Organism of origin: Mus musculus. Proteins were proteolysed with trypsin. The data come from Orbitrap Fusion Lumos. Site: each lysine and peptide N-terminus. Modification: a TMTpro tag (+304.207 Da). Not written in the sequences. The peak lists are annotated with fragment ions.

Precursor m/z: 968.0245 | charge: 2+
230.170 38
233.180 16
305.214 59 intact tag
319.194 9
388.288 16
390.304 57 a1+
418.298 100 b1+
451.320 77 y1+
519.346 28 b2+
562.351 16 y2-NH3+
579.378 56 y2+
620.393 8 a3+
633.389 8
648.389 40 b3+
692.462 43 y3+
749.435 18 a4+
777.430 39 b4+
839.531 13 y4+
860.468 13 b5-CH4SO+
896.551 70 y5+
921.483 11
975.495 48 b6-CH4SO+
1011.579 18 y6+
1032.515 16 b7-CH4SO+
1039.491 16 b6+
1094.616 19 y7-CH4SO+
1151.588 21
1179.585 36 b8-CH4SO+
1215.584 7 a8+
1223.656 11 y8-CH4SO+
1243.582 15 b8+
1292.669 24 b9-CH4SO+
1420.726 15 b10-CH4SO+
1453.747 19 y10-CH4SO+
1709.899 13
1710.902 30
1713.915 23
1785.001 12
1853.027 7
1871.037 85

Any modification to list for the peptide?
Yes, the following: oxidation on M5.

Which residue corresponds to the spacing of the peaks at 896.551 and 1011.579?
Observed difference: 115.028. Matching residue: aspartate (D). Residue mass: 115.027.

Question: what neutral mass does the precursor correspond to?
1934.034 Da, which is the difference m/z − 1.00728 multiplied by 2.

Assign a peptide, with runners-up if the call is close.
ITEEM(+15.99)DGFLQK (0.99)